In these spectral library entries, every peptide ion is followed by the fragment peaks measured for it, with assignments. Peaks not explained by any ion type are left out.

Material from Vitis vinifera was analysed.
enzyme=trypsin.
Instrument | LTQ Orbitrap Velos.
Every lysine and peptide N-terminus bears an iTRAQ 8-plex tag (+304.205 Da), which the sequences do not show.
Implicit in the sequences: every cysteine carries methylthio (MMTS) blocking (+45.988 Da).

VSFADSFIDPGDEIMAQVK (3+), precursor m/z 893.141
270.108; 16 = int(DPG)
385.139; 7 = int(DPGD)
399.154; 30 = int(PGDE)
404.280; 14 = b1
451.316; 41 = y1
512.233; 7 = int(PGDEI)
550.372; 26 = y2
638.393; 5 = b3
678.452; 20 = y3
696.408; 23 = y10^2
709.423; 7 = b4
749.495; 34 = y4
824.445; 14 = b5
880.543; 41 = y5
911.478; 13 = b6
993.626; 9 = y6
1040.537; 7 = b7-18
1058.548; 26 = b7
1122.658; 6 = y7
1171.647; 41 = b8
1268.688; 5 = b9-18
1286.655; 100 = b9
1391.760; 12 = y10
1506.762; 5 = y11
1684.808; 8 = b13
Confidence in the match: fairly confident

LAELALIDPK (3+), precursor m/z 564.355
227.178; 2 = int(LI)
274.689; 38 = y2^2
305.215; 5 = whole tag
418.299; 9 = b1
451.324; 24 = y1
489.332; 7 = b2
548.371; 100 = y2
590.378; 2 = a3
618.375; 42 = b3
645.402; 2 = y3-18
663.424; 32 = y3
703.464; 2 = a4
731.460; 31 = b4
774.505; 3 = a5
776.506; 12 = y4
802.502; 74 = b5
887.583; 2 = a6
889.584; 3 = y5
915.589; 39 = b6
1143.707; 7 = b8
Confidence in the match: confident